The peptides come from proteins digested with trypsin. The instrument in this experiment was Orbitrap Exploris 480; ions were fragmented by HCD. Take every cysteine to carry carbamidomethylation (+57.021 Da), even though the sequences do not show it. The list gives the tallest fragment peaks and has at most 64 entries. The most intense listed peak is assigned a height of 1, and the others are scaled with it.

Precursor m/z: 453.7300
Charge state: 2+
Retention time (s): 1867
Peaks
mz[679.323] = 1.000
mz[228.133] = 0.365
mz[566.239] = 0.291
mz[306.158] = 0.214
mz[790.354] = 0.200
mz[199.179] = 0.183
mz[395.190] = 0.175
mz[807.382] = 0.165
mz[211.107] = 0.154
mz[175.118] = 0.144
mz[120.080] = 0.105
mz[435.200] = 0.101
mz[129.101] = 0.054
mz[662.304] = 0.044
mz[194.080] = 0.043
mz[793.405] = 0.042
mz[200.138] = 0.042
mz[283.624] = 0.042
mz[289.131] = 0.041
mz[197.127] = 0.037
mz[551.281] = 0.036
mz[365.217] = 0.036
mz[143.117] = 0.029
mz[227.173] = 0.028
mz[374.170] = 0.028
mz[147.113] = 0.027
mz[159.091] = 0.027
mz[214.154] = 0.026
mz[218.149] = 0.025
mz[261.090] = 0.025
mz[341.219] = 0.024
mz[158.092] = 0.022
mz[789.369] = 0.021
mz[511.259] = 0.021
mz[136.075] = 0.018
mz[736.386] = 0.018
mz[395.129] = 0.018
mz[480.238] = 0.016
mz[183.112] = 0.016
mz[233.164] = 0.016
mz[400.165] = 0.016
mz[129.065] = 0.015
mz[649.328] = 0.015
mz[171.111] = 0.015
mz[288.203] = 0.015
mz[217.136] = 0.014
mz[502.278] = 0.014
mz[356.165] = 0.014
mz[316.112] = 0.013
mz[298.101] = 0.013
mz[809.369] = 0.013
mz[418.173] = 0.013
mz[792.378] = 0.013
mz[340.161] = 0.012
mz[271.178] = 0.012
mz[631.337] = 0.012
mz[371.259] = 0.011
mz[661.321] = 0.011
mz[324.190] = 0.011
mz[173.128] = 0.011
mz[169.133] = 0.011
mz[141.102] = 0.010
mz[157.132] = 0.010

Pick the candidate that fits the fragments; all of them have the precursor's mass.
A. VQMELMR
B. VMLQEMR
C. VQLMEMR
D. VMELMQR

Pick C, VQLMEMR. b and y ions with a match: 6 for A, 4 for B, 10 for C and 2 for D.

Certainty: 0.99
Labelled peaks: 175.118 (y1), 306.158 (y2), 435.200 (y3), 566.239 (y4), 283.624 (y4++), 679.323 (y5), 340.161 (y5++), 807.382 (y6), 228.133 (b2), 341.219 (b3), 158.092 (y1-NH3), 289.131 (y2-NH3), 418.173 (y3-NH3), 789.369 (y6-H2O), 790.354 (y6-NH3), 395.190 (y6-H2O++), 211.107 (b2-NH3), 324.190 (b3-NH3), 200.138 (a2), 261.090 (int ME), 356.165 (int LME-H2O), 374.170 (int LME)